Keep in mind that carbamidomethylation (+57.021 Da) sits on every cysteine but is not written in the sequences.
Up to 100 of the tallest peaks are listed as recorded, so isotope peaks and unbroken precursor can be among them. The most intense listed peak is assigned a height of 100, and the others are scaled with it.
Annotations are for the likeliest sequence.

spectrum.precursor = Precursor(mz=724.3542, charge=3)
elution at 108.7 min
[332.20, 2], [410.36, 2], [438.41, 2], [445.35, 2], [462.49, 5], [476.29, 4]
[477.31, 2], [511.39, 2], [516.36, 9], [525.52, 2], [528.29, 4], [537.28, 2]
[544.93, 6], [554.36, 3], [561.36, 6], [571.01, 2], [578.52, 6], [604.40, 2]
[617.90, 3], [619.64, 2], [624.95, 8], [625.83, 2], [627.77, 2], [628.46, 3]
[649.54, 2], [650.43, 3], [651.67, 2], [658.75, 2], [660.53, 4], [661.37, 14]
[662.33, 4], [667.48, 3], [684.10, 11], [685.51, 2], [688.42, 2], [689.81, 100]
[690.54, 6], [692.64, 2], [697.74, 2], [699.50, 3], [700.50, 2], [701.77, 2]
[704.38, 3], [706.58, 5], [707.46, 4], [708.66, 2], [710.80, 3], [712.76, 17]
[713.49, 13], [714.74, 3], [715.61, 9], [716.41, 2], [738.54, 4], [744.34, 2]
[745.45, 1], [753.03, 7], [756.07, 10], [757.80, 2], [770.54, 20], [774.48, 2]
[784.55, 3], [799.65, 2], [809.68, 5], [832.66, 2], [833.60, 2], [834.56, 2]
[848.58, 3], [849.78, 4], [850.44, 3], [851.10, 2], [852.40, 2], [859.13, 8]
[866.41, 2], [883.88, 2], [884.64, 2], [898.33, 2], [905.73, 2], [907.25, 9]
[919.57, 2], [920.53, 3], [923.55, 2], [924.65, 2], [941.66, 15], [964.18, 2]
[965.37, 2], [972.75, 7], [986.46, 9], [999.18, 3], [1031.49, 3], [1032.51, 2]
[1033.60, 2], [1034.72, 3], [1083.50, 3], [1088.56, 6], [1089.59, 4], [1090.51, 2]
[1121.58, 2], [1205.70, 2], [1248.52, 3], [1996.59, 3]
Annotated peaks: {"476.29": "y3", "661.37": "y5", "774.48": "y6", "1031.49": "y8", "516.36": "y8^2+", "1088.56": "y9", "544.93": "y9^2+", "1248.52": "y10", "624.95": "y10^2+", "660.53": "y11^2+", "753.03": "y13^2+", "809.68": "y14^2+", "859.13": "y15^2+", "554.36": "b6", "667.48": "b7", "738.54": "b8", "923.55": "b10", "462.49": "b10^2+", "1083.50": "b11", "699.50": "b14^2+", "756.07": "b15^2+", "784.55": "b16^2+", "848.58": "b17^2+", "941.66": "b18^2+", "999.18": "b19^2+", "650.43": "b7-NH3", "690.54": "b14-H2O^2+", "477.31": "y3 isotope", "662.33": "y5 isotope", "1032.51": "y8 isotope", "1089.59": "y9 isotope"}
Call: QIGGVVLANACGPCIGQWDR - 99%
PTMs: only the fixed ones
Theoretical neutral mass: 2170.0412 Da
Error: -0.2 ppm
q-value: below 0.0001
Stretches of unproven order: Q1-V5, P13-C14

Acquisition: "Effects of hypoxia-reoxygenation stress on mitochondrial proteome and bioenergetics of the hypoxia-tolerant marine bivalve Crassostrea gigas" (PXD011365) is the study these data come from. The sample was taken from Magallana gigas. Experimental condition: material: gill mitochondria; extract: phosphoprotein-enriched mitochondrial proteins. Enzyme used for proteolysis: trypsin. Acquired with CID fragmentation. MS2 resolution: low (0.5 m/z tolerance).